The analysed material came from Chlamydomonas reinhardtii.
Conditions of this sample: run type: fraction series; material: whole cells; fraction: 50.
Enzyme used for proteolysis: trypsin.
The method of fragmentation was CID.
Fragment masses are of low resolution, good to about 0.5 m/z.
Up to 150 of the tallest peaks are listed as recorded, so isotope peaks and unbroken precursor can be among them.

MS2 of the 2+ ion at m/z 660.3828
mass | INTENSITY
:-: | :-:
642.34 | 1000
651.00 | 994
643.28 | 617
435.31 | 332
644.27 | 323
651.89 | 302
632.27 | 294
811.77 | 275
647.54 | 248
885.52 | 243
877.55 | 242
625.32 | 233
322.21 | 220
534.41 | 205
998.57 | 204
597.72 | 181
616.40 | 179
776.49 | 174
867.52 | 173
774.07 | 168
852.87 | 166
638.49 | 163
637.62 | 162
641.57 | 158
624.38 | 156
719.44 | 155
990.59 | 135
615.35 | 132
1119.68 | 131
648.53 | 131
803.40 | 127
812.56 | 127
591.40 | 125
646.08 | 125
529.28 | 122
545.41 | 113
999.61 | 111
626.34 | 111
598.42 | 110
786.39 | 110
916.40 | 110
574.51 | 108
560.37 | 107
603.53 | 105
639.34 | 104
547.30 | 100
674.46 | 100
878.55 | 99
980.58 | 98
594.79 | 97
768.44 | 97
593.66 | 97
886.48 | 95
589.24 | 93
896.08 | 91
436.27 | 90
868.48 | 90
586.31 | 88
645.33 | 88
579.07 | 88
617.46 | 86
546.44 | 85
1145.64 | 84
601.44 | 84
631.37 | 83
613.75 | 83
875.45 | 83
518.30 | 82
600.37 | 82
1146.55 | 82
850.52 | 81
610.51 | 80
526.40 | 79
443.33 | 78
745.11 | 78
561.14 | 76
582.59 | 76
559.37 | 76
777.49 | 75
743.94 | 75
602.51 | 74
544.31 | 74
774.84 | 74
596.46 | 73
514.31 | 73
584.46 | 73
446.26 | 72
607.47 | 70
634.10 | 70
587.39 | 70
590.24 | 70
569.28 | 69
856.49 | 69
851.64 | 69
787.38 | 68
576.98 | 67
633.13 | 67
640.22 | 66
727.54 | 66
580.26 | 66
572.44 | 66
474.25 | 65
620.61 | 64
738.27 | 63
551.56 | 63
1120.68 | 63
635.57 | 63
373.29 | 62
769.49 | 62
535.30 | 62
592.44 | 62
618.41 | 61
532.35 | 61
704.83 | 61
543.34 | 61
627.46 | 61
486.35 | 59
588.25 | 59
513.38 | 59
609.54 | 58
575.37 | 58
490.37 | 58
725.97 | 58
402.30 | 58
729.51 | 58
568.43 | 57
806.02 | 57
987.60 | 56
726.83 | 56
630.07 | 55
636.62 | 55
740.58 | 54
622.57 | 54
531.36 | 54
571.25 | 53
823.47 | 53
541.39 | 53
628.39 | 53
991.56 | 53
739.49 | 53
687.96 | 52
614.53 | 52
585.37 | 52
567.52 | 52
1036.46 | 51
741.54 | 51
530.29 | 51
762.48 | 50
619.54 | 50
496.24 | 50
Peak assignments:
- 322.21: y(2)
- 435.31: y(3)
- 436.27: y(3) iso1
- 443.33: b(4)
- 526.40: b(5)-H2O
- 534.41: y(4)
- 535.30: y(4) iso1
- 544.31: b(5)
- 560.37: y(9)^2
- 647.54: y(5)
- 648.53: y(5) iso1
- 651.00: prec-H2O^2
- 768.44: b(7)-H2O
- 769.49: b(7)-H2O iso1
- 776.49: y(6)
- 777.49: y(6) iso1
- 786.39: b(7)
- 787.38: b(7) iso1
- 867.52: b(8)-H2O
- 868.48: b(8)-H2O iso1
- 877.55: y(7)
- 878.55: y(7) iso1
- 885.52: b(8)
- 886.48: b(8) iso1
- 980.58: b(9)-H2O
- 990.59: y(8)
- 991.56: y(8) iso1
- 998.57: b(9)
- 999.61: b(9) iso1
- 1119.68: y(9)
- 1120.68: y(9) iso1
- 1145.64: b(10)
Top hit: SLELTELVLFR [99%]
Molecular formula: C61H102N14O18; Calculated monoisotopic mass: 1318.7497 Da; Precursor error: +1.1 ppm; Matched intensity: 29%; Bond coverage: 9 of 10; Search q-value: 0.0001; Protein's organism: Chlamydomonas reinhardtii; Observed mass: 1318.751 Da; Order taken from the database: S1-L2